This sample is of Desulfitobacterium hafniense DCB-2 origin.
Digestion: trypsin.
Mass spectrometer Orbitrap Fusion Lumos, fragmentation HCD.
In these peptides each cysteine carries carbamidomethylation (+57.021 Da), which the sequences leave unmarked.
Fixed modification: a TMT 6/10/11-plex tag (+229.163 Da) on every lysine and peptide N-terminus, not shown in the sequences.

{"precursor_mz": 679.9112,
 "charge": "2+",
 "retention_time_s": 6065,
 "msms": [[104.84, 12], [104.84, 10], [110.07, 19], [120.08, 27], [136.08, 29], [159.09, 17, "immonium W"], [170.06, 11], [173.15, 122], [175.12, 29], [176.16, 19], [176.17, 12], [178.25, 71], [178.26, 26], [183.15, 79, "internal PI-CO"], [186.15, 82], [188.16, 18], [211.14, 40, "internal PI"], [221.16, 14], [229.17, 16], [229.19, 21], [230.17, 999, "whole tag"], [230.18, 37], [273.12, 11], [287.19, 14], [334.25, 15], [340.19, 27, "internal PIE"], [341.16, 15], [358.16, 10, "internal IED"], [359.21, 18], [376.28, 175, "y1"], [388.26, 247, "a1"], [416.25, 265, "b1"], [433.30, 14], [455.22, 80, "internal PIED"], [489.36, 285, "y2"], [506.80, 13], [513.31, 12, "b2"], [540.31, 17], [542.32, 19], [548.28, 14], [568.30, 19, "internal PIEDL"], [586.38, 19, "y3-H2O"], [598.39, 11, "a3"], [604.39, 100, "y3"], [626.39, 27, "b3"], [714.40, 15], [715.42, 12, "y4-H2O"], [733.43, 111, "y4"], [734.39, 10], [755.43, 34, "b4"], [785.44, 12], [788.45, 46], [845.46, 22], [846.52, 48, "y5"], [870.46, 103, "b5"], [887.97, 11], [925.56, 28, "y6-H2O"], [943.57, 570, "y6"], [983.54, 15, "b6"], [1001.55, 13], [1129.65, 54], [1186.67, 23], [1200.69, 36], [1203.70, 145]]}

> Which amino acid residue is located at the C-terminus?
Lysine, symbol K.

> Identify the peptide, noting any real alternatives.
WPIEDLK (0.99)

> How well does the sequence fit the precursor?
From the calculated m/z, 679.9078, an error of +4.9 ppm follows.

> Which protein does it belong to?
Fumarate reductase/succinate dehydrogenase flavoprotein domain protein (Dhaf_2507, B8FUC1), residues 435 to 441.